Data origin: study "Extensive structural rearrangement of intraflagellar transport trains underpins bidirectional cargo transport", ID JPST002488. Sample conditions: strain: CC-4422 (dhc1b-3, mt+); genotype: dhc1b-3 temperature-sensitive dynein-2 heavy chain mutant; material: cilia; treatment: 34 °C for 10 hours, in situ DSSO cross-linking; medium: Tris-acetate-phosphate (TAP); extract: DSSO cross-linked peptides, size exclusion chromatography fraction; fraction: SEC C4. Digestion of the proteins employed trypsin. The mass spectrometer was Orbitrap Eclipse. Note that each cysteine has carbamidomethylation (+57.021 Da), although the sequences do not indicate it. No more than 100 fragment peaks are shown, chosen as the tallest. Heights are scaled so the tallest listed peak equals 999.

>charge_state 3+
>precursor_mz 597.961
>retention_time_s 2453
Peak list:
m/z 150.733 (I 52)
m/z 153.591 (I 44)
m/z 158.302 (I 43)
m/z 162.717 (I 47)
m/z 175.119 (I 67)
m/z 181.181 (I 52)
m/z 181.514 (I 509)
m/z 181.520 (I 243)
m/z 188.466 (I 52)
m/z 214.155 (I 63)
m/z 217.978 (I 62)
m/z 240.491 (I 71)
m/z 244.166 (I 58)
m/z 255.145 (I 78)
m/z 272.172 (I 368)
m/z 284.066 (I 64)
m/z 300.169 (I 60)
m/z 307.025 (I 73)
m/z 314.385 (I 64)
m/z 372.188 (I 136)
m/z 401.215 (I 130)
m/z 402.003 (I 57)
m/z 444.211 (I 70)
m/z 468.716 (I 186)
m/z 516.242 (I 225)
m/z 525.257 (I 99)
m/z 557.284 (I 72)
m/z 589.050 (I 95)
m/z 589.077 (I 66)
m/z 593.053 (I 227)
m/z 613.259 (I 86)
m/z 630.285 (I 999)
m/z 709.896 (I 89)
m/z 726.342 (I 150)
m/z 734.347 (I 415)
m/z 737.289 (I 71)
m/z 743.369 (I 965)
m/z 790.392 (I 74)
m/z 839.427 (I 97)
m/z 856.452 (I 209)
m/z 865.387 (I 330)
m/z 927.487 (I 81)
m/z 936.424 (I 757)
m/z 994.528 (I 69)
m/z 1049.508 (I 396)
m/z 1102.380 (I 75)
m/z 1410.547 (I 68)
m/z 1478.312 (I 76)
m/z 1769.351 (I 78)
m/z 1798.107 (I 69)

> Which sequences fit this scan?
KGQSFGEMAILNDEPR
Chance of being right: 0.99
Other contenders: nothing close

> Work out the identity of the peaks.
175.119 -> y1, 255.145 -> y2-NH3, 272.172 -> y2, 372.188 -> y6^2, 401.215 -> b4, 468.716 -> b9^2, 516.242 -> y4, 525.257 -> b10^2, 613.259 -> y5-NH3, 630.285 -> y5, 726.342 -> y6-NH3, 734.347 -> b7, 743.369 -> y6, 839.427 -> y7-NH3, 856.452 -> y7, 865.387 -> b8, 927.487 -> y8, 936.424 -> b9, 1049.508 -> b10

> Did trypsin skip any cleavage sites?
1 left uncut: after K1.

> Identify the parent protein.
Cyclic nucleotide-binding domain-containing protein (CHLRE_16g674550v5, A0A2K3CVH6), residues 428 to 443.

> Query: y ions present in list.
y1, y2, y4, y5, y6, y7 and y8.

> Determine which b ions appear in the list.
b4, b7, b8, b9 and b10.